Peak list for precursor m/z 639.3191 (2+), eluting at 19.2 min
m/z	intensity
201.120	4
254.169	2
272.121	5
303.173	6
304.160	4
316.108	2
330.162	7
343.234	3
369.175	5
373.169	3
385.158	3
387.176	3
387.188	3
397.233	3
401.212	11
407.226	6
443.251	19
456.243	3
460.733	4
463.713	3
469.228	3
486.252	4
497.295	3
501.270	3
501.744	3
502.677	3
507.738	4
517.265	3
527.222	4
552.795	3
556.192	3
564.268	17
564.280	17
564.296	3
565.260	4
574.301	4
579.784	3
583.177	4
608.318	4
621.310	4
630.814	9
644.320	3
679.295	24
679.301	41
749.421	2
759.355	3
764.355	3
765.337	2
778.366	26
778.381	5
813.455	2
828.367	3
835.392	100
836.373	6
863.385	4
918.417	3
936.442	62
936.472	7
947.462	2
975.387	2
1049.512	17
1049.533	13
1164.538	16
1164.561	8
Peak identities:
304.160: y2
401.212: y3
564.280: y4
679.301: y5
778.366: y6
835.392: y7
936.442: y8
1049.533: y9
1164.561: y10
443.251: b4
918.417: y8-H2O
201.120: a2
630.814: precursor-NH3++
272.121: int(GVD)
373.169: int(TGVD)
387.188: int(DLTG)
Best candidate: IDLTGVDYPER
Est. probability: 99%
PTMs: none
Formula: C56H88N14O20
Explained intensity: 59%
Cleavages seen: 9 of 10
Neutral mass: 1276.624 Da
Termini: one end was not made by the enzyme
Residues whose order the peaks leave open: E10-R11

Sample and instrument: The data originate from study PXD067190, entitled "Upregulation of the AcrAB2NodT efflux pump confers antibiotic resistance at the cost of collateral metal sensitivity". Material from Caulobacter vibrioides was analysed. Experimental condition: material: whole cells (total protein fraction). Peptides were produced with trypsin as the protease. The instrument used was timsTOF Pro.